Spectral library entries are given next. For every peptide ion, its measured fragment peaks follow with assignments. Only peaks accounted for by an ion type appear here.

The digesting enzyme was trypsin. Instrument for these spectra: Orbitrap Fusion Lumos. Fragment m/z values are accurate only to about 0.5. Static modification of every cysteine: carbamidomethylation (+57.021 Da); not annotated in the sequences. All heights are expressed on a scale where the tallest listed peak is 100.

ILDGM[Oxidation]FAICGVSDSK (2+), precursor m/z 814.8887
129.16 43 y1-H2O
147.07 26 y1
199.17 100 a2
216.08 16 y2-H2O
227.21 42 b2
234.16 49 y2
342.20 14 b3
349.15 21 y3
436.19 74 y4
535.28 21 y5
592.26 57 y6
593.35 27 y6 13C
735.24 16 y7-NH3
752.27 99 y7
753.18 12 y7 13C
865.35 65 y8
936.36 41 y9
Est. probability: 99%